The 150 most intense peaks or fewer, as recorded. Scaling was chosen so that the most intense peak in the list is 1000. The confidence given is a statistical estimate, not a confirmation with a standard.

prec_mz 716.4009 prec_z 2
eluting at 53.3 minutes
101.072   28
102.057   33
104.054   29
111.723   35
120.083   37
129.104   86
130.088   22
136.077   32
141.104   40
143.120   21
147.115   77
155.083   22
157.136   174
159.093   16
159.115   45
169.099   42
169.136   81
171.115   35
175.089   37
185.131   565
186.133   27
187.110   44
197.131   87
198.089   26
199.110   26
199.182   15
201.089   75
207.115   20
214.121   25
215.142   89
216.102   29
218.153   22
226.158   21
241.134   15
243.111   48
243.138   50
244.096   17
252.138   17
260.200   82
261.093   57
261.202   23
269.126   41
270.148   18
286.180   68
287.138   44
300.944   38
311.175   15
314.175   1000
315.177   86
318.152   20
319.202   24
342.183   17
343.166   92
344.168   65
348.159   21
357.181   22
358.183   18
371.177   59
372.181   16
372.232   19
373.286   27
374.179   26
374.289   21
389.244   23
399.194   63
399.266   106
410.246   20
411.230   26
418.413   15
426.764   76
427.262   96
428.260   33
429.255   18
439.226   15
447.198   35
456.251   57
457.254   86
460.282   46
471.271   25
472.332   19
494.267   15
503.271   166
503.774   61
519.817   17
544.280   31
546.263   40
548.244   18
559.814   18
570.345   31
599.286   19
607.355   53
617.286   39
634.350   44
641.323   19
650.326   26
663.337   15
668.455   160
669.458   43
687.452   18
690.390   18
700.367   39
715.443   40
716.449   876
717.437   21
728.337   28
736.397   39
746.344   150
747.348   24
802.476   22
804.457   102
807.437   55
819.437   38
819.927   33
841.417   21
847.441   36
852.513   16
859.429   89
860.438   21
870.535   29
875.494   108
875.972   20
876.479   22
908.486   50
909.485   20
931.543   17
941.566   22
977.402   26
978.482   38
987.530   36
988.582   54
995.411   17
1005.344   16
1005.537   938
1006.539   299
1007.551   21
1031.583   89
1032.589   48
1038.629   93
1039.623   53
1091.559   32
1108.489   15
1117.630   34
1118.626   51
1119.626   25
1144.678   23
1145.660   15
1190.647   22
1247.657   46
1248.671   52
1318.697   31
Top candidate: IAEIPTAEFAEIK
Posterior probability: 0.99
Alternatives: none found
Chemical formula: C66H106N14O21
Share of listed intensity explained: 52%
Bond coverage: 12 of 12
Precursor neutral mass: 1430.787 Da
Stretches of unproven order: none
Fragment annotation:
314.175 b3
1005.537 y9
185.131 b2
1006.539 y9 isotope
157.136 a2
503.271 y9++
399.266 a4
427.262 b4
215.142 EI-CO internal
129.104 y1-H2O
315.177 b3 isotope
260.200 y2
147.115 y1
201.089 AE internal
286.180 a3
399.194 PTAE internal
503.774 y9++ isotope
807.437 y7
607.355 y5
1248.671 y11 isotope
1118.626 y10
908.486 y8
243.138 EI internal
1247.657 y11
460.282 y4
546.263 PTAEF internal
736.397 y6
120.083 Imm-F
987.530 y9-H2O
171.115 PT-CO internal
102.057 Imm-E
1318.697 y12
186.133 b2 isotope
411.230 AEIP internal
199.110 PT internal
1119.626 y10 isotope
389.244 y3
261.202 y2 isotope
130.088 y1-NH3
1007.551 y9 2nd isotope
348.159 AEF internal
909.485 y8 isotope
559.814 y10++
270.148 PTA internal
252.138 PTA-H2O internal
494.267 y9-H2O++

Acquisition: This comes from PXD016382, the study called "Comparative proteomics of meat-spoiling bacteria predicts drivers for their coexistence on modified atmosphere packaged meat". Sample details: material: bacterial cells; medium: meat simulation medium; time: exponential growth phase. Digestion of the proteins employed trypsin. Recorded with HCD fragmentation (instrument: Q Exactive HF-X).